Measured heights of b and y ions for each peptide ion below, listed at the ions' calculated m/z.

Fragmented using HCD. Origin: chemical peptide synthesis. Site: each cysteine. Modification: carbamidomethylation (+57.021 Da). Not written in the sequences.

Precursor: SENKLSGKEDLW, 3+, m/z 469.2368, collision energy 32
205.10	100	y1
217.08	73	b2
318.18	8	y2
331.12	13	b3
459.22	14	b4
487.25	17	b9^2
538.29	5	y9^2
544.76	56	b10^2
572.30	41	b5
595.31	7	y10^2
601.31	10	b11^2
659.34	13	b6
659.84	4	y11^2
690.35	5	y5
747.37	12	y6
834.40	25	y7
844.45	6	b8
947.48	11	y8
973.49	6	b9
1088.52	6	b10

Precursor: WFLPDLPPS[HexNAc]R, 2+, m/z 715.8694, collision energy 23
334.15	67	b2
447.24	32	b3
492.75	13	y7^2
549.30	23	y8^2
659.34	32	y4
772.42	20	y5
887.45	4	y6
984.50	100	y7
1097.58	17	y8
1244.65	1	y9

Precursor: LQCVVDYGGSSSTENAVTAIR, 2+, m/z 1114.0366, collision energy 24
175.12	13	y1
242.15	14	b2
288.20	6	y2
359.24	12	y3
402.18	24	b3
460.29	24	y4
501.25	19	b4
559.36	6	y5
600.32	19	b5
630.39	7	y6
715.34	17	b6
744.44	10	y7
863.92	4	y17^2
873.48	8	y8
878.41	16	b7
935.43	6	b8
974.53	10	y9
992.45	4	b9
993.47	29	y19^2
1057.49	10	y20^2
1061.56	14	y10
1079.48	5	b10
1148.59	18	y11
1235.62	10	y12
1292.64	24	y13
1349.67	100	y14
1512.73	37	y15
1627.76	68	y16
1726.82	45	y17
1825.89	11	y18

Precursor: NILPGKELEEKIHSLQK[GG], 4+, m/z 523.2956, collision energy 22
228.13	32	b2
261.16	5	y1
341.22	15	b3
389.21	1	y2
495.29	5	b5
497.78	3	b9^2
548.81	2	y8^2
551.64	1	y13^3
583.99	83	y14^3
589.33	1	y4
610.68	1	b16^3
613.33	1	y9^2
621.68	100	y15^3
659.38	28	y16^3
826.95	1	y13^2

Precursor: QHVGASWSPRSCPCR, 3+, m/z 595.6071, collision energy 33
175.12	7	y1
266.12	6	b2
365.19	4	b3
432.20	3	y3
466.71	3	y7^2
510.23	3	y8^2
603.27	3	y9^2
646.78	12	y10^2
679.27	2	y5
682.30	7	y11^2
710.81	100	y12^2
760.35	89	y13^2

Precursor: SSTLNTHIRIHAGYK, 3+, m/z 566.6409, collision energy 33
147.11	27	y1
175.07	25	b2
276.12	4	b3
310.18	8	y2
367.20	16	y3
422.74	5	y7^2
438.23	20	y4
479.29	8	y8^2
547.81	15	y9^2
575.29	10	y5
598.34	34	y10^2
630.84	2	b11^2
655.36	100	y11^2
688.38	5	y6
694.87	5	b13^2
711.90	72	y12^2
762.43	74	y13^2
776.40	2	b14^2
805.94	15	y14^2
844.48	9	y7
957.56	7	y8
1094.62	5	y9
1309.71	3	y11

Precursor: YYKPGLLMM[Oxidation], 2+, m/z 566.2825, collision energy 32
166.05	100	y1
297.09	46	y2
327.13	4	b2
410.18	6	y3
552.28	2	b4
677.34	35	y6
722.39	12	b6
805.43	40	y7
835.47	22	b7
966.51	5	b8
968.49	14	y8

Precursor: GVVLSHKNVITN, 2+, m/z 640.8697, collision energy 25
133.06	21	y1
157.10	18	b2
234.11	68	y2
256.17	63	b3
347.19	21	y3
369.25	16	b4
418.24	8	b8^2
456.28	13	b5
456.75	11	y8^2
467.78	61	b9^2
513.29	29	y9^2
524.32	100	b10^2
562.82	42	y10^2
574.84	87	b11^2
593.34	5	b6
688.40	11	y6
721.44	11	b7
825.46	24	y7
835.48	8	b8
912.49	39	y8
934.55	45	b9
1025.57	18	y9
1047.63	74	b10
1124.64	5	y10

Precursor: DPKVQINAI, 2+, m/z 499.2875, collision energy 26
132.10	66	y1
203.14	74	y2
213.09	11	b2
284.66	11	b5^2
317.18	19	y3
341.18	13	b3
398.22	100	b7^2
430.27	7	y4
433.74	76	b8^2
440.25	23	b4
441.77	12	y8^2
558.32	3	y5
568.31	63	b5
681.39	78	b6
785.49	6	y7
795.44	71	b7
866.47	70	b8

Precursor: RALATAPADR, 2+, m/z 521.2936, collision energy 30
175.12	100	y1
228.15	3	b2
341.23	2	b3
412.27	3	b4
458.24	6	y4
529.27	4	y5
584.35	39	b6
630.32	6	y6
701.36	9	y7
752.44	12	b8
814.44	8	y8
867.47	87	b9
885.48	26	y9